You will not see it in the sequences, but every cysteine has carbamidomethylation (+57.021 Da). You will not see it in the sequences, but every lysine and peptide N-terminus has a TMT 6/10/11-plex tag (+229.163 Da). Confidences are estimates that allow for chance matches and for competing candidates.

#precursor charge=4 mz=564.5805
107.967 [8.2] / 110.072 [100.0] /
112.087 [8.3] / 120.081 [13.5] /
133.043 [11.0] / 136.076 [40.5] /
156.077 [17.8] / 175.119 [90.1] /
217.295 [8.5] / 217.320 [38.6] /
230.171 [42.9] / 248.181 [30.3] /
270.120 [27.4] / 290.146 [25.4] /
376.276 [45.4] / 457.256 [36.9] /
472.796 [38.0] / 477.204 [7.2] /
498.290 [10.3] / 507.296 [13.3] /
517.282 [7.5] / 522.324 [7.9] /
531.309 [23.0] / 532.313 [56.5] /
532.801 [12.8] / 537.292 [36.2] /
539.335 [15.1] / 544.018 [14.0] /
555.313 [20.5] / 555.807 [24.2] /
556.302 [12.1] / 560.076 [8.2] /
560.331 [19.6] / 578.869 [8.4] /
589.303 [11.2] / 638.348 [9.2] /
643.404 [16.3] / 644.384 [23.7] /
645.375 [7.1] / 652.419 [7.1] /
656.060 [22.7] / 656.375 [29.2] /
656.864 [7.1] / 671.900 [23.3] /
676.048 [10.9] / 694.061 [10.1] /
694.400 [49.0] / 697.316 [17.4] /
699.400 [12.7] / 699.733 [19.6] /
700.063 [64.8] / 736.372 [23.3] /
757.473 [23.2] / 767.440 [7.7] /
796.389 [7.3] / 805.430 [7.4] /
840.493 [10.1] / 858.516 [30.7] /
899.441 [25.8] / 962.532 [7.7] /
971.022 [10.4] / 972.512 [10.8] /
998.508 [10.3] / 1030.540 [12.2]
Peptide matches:
1. IKEDVLADKHEDR: 98%
Calculated monoisotopic mass: 2254.2890 Da
Matched intensity: 37%
Cleavages seen: 7 of 12
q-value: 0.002
Observed mass: 2254.293 Da
Interpreted peaks: 110.072 Imm-H; 112.087 Imm-R-NH3; 175.119 y1; 230.171 tag ion; 290.146 y2; 457.256 y5(2+); 472.796 b4(2+); 522.324 b5(2+); 560.076 parent-H2O(4+); 560.331 parent-NH3(4+); 578.869 b6(2+); 638.348 y12(3+); 656.060 b11(3+); 656.375 y9(2+); 671.900 b8(2+); 694.400 b12(3+)

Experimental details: The sample originates from Rattus norvegicus. Conditions of this sample: material: adenohypophysis; multiplexed conditions: negative control and GnRH (gonadorelin) treated. The digestion used trypsin. Instrument used: Q Exactive HF. Fragmentation used: HCD.